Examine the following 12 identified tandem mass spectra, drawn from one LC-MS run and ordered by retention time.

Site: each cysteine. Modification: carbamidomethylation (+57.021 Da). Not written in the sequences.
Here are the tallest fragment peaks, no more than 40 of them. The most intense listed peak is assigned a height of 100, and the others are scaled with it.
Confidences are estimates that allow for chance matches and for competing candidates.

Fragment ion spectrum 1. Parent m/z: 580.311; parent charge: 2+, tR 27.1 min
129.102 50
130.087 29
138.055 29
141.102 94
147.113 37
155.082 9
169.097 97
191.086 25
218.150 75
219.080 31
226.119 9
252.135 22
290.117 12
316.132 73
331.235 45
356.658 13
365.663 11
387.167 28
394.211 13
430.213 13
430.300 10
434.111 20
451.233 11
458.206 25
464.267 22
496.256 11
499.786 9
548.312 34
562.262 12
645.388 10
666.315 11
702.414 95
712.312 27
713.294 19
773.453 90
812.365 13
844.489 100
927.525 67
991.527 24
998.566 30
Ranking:
* PAM[Oxidation]AAGNTVIAK - 99%
Modified residues: oxidation on M3 | Bond coverage: 9 of 11 | Taxon: Homo sapiens
Fragment annotation:
129.102 50 y1-H2O
130.087 29 y1-NH3
138.055 29 n/a
141.102 94 a2
147.113 37 y1
155.082 9 n/a
169.097 97 b2
191.086 25 internal AM[Oxidation]-CO
218.150 75 y2
219.080 31 internal AM[Oxidation]
226.119 9 n/a
252.135 22 b3-CH4SO
290.117 12 internal AM[Oxidation]A
316.132 73 b3
331.235 45 y3
356.658 13 n/a
365.663 11 n/a
387.167 28 b4
394.211 13 b5-CH4SO
430.213 13 a5
430.300 10 y4
434.111 20 n/a
451.233 11 b6-CH4SO
458.206 25 b5
464.267 22 n/a
496.256 11 n/a
499.786 9 n/a
548.312 34 parent-CH4SO++
562.262 12 n/a
645.388 10 y6
666.315 11 n/a
702.414 95 y7
712.312 27 b8-H2O
713.294 19 b8-NH3
773.453 90 y8
812.365 13 b9-NH3
844.489 100 y9
927.525 67 y10-CH4SO
991.527 24 y10
998.566 30 y11-CH4SO

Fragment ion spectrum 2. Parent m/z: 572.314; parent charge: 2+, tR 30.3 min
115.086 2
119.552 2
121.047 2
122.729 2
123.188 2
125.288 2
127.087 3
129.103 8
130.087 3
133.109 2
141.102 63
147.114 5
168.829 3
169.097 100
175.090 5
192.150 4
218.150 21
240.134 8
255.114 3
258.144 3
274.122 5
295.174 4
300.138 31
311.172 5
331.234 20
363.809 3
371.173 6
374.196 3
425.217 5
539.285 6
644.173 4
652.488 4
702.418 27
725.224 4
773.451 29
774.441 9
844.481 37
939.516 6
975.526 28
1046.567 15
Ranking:
* PAMAAGNTVIAK - 99%
Modified residues: none | Bond coverage: 8 of 11 | Taxon: Homo sapiens
Fragment annotation:
115.086 2 n/a
119.552 2 n/a
121.047 2 n/a
122.729 2 n/a
123.188 2 n/a
125.288 2 n/a
127.087 3 n/a
129.103 8 y1-H2O
130.087 3 y1-NH3
133.109 2 n/a
141.102 63 a2
147.114 5 y1
168.829 3 n/a
169.097 100 b2
175.090 5 n/a
192.150 4 n/a
218.150 21 y2
240.134 8 n/a
255.114 3 n/a
258.144 3 n/a
274.122 5 internal AMA
295.174 4 n/a
300.138 31 b3
311.172 5 n/a
331.234 20 y3
363.809 3 n/a
371.173 6 b4
374.196 3 n/a
425.217 5 n/a
539.285 6 n/a
644.173 4 n/a
652.488 4 n/a
702.418 27 y7
725.224 4 n/a
773.451 29 y8
774.441 9 n/a
844.481 37 y9
939.516 6 n/a
975.526 28 y10
1046.567 15 y11

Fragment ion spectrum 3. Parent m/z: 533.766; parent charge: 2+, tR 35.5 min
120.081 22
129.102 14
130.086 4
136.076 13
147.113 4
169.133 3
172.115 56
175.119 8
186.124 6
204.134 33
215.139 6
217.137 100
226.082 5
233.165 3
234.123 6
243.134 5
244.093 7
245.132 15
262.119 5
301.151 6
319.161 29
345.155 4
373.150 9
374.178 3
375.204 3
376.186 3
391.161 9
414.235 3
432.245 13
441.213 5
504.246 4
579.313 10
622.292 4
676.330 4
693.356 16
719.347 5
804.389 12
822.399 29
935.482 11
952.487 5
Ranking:
* MLENFIDGK - 99%
Modified residues: none | Bond coverage: 8 of 8 | Taxon: Homo sapiens
Fragment annotation:
120.081 22 imm(F)
129.102 14 y1-H2O
130.086 4 y1-NH3
136.076 13 n/a
147.113 4 y1
169.133 3 n/a
172.115 56 n/a
175.119 8 n/a
186.124 6 y2-H2O
204.134 33 y2
215.139 6 internal LE-CO
217.137 100 a2
226.082 5 internal EN-H2O
233.165 3 n/a
234.123 6 internal NF-CO
243.134 5 internal LE
244.093 7 internal EN
245.132 15 b2
262.119 5 internal NF
301.151 6 y3-H2O
319.161 29 y3
345.155 4 n/a
373.150 9 internal ENF-H2O
374.178 3 b3
375.204 3 internal NFI
376.186 3 internal FID
391.161 9 internal ENF
414.235 3 y4-H2O
432.245 13 y4
441.213 5 n/a
504.246 4 internal LENF
579.313 10 y5
622.292 4 n/a
676.330 4 y6-NH3
693.356 16 y6
719.347 5 n/a
804.389 12 y7-H2O
822.399 29 y7
935.482 11 y8
952.487 5 n/a

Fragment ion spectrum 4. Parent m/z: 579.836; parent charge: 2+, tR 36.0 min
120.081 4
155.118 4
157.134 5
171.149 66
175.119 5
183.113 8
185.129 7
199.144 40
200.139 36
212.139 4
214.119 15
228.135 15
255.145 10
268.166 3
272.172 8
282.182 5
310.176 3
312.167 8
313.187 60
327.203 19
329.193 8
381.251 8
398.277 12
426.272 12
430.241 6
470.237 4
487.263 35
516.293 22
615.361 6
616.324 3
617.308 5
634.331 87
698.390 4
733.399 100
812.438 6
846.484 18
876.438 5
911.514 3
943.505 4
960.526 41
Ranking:
* VVNIVFGTGPR - 99%
Modified residues: none | Bond coverage: 9 of 10 | Taxon: Homo sapiens
Fragment annotation:
120.081 4 imm(F)
155.118 4 n/a
157.134 5 n/a
171.149 66 a2
175.119 5 y1
183.113 8 n/a
185.129 7 n/a
199.144 40 b2
200.139 36 internal NI-CO
212.139 4 n/a
214.119 15 internal VN
228.135 15 internal NI
255.145 10 y2-NH3
268.166 3 n/a
272.172 8 y2
282.182 5 n/a
310.176 3 n/a
312.167 8 y3-NH3
313.187 60 b3
327.203 19 internal VNI
329.193 8 y3
381.251 8 n/a
398.277 12 a4
426.272 12 b4
430.241 6 y4
470.237 4 y5-NH3
487.263 35 y5
516.293 22 n/a
615.361 6 n/a
616.324 3 y6-H2O
617.308 5 y6-NH3
634.331 87 y6
698.390 4 n/a
733.399 100 y7
812.438 6 n/a
846.484 18 y8
876.438 5 n/a
911.514 3 n/a
943.505 4 y9-NH3
960.526 41 y9

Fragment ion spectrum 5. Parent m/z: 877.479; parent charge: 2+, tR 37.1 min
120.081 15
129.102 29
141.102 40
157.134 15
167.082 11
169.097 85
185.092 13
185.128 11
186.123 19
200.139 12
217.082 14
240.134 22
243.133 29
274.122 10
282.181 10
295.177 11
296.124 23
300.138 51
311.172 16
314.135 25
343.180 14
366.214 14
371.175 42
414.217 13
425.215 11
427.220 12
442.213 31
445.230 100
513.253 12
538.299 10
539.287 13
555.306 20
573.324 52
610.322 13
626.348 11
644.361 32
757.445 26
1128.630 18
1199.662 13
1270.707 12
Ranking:
* IAPAMAAGNTVIAKPSEL - 99%
Modified residues: none | Bond coverage: 9 of 17 | Taxon: Homo sapiens
Fragment annotation:
120.081 15 n/a
129.102 29 n/a
141.102 40 n/a
157.134 15 a2
167.082 11 n/a
169.097 85 n/a
185.092 13 n/a
185.128 11 b2
186.123 19 n/a
200.139 12 n/a
217.082 14 n/a
240.134 22 internal APA
243.133 29 y2-H2O
274.122 10 internal AMA
282.181 10 b3
295.177 11 n/a
296.124 23 internal PSE-H2O
300.138 51 internal PAM
311.172 16 n/a
314.135 25 internal PSE
343.180 14 n/a
366.214 14 n/a
371.175 42 internal APAM
414.217 13 n/a
425.215 11 n/a
427.220 12 y4-H2O
442.213 31 internal PAMAA
445.230 100 y4
513.253 12 n/a
538.299 10 n/a
539.287 13 n/a
555.306 20 n/a
573.324 52 y5
610.322 13 n/a
626.348 11 y6-H2O
644.361 32 y6
757.445 26 y7
1128.630 18 y11
1199.662 13 y12
1270.707 12 y13

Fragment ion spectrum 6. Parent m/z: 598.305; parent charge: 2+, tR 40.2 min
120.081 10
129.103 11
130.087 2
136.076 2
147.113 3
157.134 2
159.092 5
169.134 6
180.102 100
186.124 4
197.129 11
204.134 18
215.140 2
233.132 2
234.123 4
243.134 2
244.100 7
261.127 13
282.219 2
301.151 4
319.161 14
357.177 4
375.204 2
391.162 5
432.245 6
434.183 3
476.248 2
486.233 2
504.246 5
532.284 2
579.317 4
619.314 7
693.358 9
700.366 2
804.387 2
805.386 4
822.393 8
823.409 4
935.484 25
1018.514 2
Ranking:
* LM[Oxidation]LENFIDGK - 99%
Modified residues: oxidation on M2 | Bond coverage: 8 of 9 | Taxon: Homo sapiens
Fragment annotation:
120.081 10 imm(F)
129.103 11 y1-H2O
130.087 2 y1-NH3
136.076 2 n/a
147.113 3 y1
157.134 2 n/a
159.092 5 n/a
169.134 6 n/a
180.102 100 n/a
186.124 4 y2-H2O
197.129 11 b2-CH4SO
204.134 18 y2
215.140 2 n/a
233.132 2 a2
234.123 4 n/a
243.134 2 n/a
244.100 7 n/a
261.127 13 b2
282.219 2 n/a
301.151 4 y3-H2O
319.161 14 y3
357.177 4 internal LEN
375.204 2 internal NFI
391.162 5 internal ENF
432.245 6 y4
434.183 3 n/a
476.248 2 n/a
486.233 2 n/a
504.246 5 internal LENF
532.284 2 n/a
579.317 4 y5
619.314 7 n/a
693.358 9 y6
700.366 2 b6-CH4SO
804.387 2 y7-H2O
805.386 4 n/a
822.393 8 y7
823.409 4 n/a
935.484 25 y8
1018.514 2 y9-CH4SO

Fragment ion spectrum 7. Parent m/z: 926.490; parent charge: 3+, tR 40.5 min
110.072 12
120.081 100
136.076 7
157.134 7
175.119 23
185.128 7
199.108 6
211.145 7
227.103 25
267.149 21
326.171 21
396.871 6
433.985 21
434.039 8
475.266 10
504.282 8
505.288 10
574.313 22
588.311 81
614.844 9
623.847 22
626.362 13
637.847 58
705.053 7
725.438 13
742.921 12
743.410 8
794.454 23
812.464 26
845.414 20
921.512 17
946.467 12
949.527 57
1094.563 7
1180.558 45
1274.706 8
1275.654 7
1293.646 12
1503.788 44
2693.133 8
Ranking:
* RVGEALVSHPEVPLISFTGSQPTAER - 90%
Modified residues: none | Bond coverage: 11 of 25 | Taxon: Homo sapiens
Fragment annotation:
110.072 12 imm(H)
120.081 100 b2-NH3++
136.076 7 n/a
157.134 7 internal AL-CO
175.119 23 y1
185.128 7 internal AL
199.108 6 internal PT
211.145 7 internal PL
227.103 25 internal PE
267.149 21 n/a
326.171 21 internal PEV
396.871 6 n/a
433.985 21 n/a
434.039 8 n/a
475.266 10 b9++
504.282 8 n/a
505.288 10 n/a
574.313 22 n/a
588.311 81 b11++
614.844 9 n/a
623.847 22 n/a
626.362 13 b6
637.847 58 b12++
705.053 7 n/a
725.438 13 b7
742.921 12 b14++
743.410 8 n/a
794.454 23 b8-H2O
812.464 26 b8
845.414 20 y8
921.512 17 n/a
946.467 12 y9
949.527 57 b9
1094.563 7 b21-NH3++
1180.558 45 y11
1274.706 8 b12
1275.654 7 y12-H2O
1293.646 12 y12
1503.788 44 y14
2693.133 8 n/a

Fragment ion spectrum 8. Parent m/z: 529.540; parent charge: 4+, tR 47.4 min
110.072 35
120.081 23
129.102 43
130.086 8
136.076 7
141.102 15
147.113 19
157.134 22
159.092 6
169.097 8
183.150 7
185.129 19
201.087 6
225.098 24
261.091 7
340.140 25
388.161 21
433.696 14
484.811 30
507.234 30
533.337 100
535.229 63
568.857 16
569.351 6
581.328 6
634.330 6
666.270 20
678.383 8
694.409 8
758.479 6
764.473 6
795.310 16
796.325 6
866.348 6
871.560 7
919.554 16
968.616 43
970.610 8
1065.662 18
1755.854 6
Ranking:
* HSYFMEAIAPPLLQELKK - 99%
Modified residues: none | Bond coverage: 12 of 17 | Taxon: Homo sapiens
Fragment annotation:
110.072 35 imm(H)
120.081 23 imm(F)
129.102 43 y1-H2O
130.086 8 y1-NH3
136.076 7 imm(Y)
141.102 15 internal AP-CO
147.113 19 y1
157.134 22 internal AI-CO
159.092 6 n/a
169.097 8 internal AP
183.150 7 n/a
185.129 19 internal AI
201.087 6 internal EA
225.098 24 b2
261.091 7 internal ME
340.140 25 n/a
388.161 21 b3
433.696 14 n/a
484.811 30 y8++
507.234 30 a4
533.337 100 y9++
535.229 63 b4
568.857 16 y10++
569.351 6 n/a
581.328 6 internal PLLQE
634.330 6 n/a
666.270 20 b5
678.383 8 internal PPLLQE
694.409 8 internal PLLQEL
758.479 6 y6
764.473 6 n/a
795.310 16 b6
796.325 6 n/a
866.348 6 b7
871.560 7 y7
919.554 16 n/a
968.616 43 y8
970.610 8 n/a
1065.662 18 y9
1755.854 6 n/a

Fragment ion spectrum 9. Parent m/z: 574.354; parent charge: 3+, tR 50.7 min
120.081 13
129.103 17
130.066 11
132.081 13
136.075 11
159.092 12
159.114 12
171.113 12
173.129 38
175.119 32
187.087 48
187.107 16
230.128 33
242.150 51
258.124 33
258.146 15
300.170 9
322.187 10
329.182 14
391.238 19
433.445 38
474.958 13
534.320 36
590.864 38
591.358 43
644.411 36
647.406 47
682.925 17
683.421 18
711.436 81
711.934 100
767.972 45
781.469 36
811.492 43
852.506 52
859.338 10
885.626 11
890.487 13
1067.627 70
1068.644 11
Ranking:
* VSIGALISKAHLEKVR - 99%
Modified residues: none | Bond coverage: 11 of 15 | Taxon: Homo sapiens
Fragment annotation:
120.081 13 n/a
129.103 17 n/a
130.066 11 n/a
132.081 13 n/a
136.075 11 n/a
159.092 12 n/a
159.114 12 a2
171.113 12 internal IG
173.129 38 n/a
175.119 32 y1
187.087 48 n/a
187.107 16 b2
230.128 33 n/a
242.150 51 internal IGA
258.124 33 n/a
258.146 15 internal EK
300.170 9 n/a
322.187 10 internal AHL
329.182 14 internal SIGA
391.238 19 y6++
433.445 38 n/a
474.958 13 n/a
534.320 36 y9++
590.864 38 y10++
591.358 43 n/a
644.411 36 y5
647.406 47 y11++
682.925 17 y12++
683.421 18 y12++ 13C
711.436 81 y13++
711.934 100 y13++ 13C
767.972 45 y14++
781.469 36 y6
811.492 43 y15++
852.506 52 y7
859.338 10 n/a
885.626 11 n/a
890.487 13 n/a
1067.627 70 y9
1068.644 11 n/a

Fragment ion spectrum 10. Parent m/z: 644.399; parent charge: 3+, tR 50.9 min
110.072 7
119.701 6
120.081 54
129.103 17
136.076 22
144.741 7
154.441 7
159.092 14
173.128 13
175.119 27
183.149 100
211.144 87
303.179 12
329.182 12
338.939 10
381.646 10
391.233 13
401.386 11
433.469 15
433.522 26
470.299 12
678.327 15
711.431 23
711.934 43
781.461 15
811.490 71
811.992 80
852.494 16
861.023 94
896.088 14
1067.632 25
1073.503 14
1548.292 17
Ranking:
* PLVSIGALISKAHLEKVR - 90%
Modified residues: none | Bond coverage: 7 of 17 | Taxon: Homo sapiens
Fragment annotation:
110.072 7 imm(H)
119.701 6 n/a
120.081 54 n/a
129.103 17 n/a
136.076 22 n/a
144.741 7 n/a
154.441 7 n/a
159.092 14 n/a
173.128 13 n/a
175.119 27 y1
183.149 100 a2
211.144 87 b2
303.179 12 n/a
329.182 12 internal SIGA
338.939 10 n/a
381.646 10 n/a
391.233 13 y6++
401.386 11 n/a
433.469 15 n/a
433.522 26 n/a
470.299 12 internal LEKV
678.327 15 n/a
711.431 23 y13++
711.934 43 n/a
781.461 15 y6
811.490 71 y15++
811.992 80 y15++ 13C
852.494 16 y7
861.023 94 y16++
896.088 14 n/a
1067.632 25 y9
1073.503 14 n/a
1548.292 17 n/a

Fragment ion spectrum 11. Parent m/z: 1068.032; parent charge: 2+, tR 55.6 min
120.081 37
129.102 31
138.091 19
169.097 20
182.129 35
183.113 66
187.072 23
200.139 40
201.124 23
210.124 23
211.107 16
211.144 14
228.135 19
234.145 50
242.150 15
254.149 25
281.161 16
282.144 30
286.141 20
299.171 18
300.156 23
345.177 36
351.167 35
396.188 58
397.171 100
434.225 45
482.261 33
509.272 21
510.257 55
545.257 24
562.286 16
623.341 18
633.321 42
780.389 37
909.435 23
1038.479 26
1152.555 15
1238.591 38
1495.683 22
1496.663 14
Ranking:
* QVADLLEQSLEEFAQAESK - 99%
Modified residues: none | Bond coverage: 11 of 18 | Taxon: Homo sapiens
Fragment annotation:
120.081 37 imm(F)
129.102 31 y1-H2O
138.091 19 n/a
169.097 20 n/a
182.129 35 n/a
183.113 66 internal SL-H2O
187.072 23 internal AD
200.139 40 a2
201.124 23 internal SL
210.124 23 b2-H2O
211.107 16 b2-NH3
211.144 14 n/a
228.135 19 b2
234.145 50 y2
242.150 15 n/a
254.149 25 n/a
281.161 16 b3-H2O
282.144 30 b3-NH3
286.141 20 internal VAD
299.171 18 b3
300.156 23 internal ADL
345.177 36 y3-H2O
351.167 35 n/a
396.188 58 b4-H2O
397.171 100 b4-NH3
434.225 45 y4
482.261 33 n/a
509.272 21 b5-H2O
510.257 55 b5-NH3
545.257 24 y5-NH3
562.286 16 y5
623.341 18 b6-NH3
633.321 42 y6
780.389 37 y7
909.435 23 y8
1038.479 26 y9
1152.555 15 n/a
1238.591 38 y11
1495.683 22 y13
1496.663 14 n/a

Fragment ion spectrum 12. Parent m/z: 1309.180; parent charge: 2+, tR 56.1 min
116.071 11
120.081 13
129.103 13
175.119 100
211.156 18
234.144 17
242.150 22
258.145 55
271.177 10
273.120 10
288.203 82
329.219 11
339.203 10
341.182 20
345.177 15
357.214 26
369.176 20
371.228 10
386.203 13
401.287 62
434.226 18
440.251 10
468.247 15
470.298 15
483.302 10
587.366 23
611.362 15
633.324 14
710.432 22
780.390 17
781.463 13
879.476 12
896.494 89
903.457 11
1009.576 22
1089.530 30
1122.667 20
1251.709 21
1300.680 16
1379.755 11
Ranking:
* RVLNQVADLLEQSLEEFAQAESK - 99%
Modified residues: none | Bond coverage: 13 of 22 | Taxon: Homo sapiens
Fragment annotation:
116.071 11 n/a
120.081 13 imm(F)
129.103 13 y1-H2O
175.119 100 n/a
211.156 18 n/a
234.144 17 y2
242.150 22 n/a
258.145 55 n/a
271.177 10 n/a
273.120 10 n/a
288.203 82 n/a
329.219 11 n/a
339.203 10 n/a
341.182 20 n/a
345.177 15 y3-H2O
357.214 26 n/a
369.176 20 n/a
371.228 10 n/a
386.203 13 n/a
401.287 62 n/a
434.226 18 y4
440.251 10 n/a
468.247 15 n/a
470.298 15 n/a
483.302 10 b4
587.366 23 n/a
611.362 15 b5
633.324 14 y6
710.432 22 b6
780.390 17 y7
781.463 13 b7
879.476 12 b8-NH3
896.494 89 b8
903.457 11 n/a
1009.576 22 b9
1089.530 30 n/a
1122.667 20 b10
1251.709 21 b11
1300.680 16 parent-NH3++
1379.755 11 b12

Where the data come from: The material is from Homo sapiens. MS/MS fragmentation: HCD.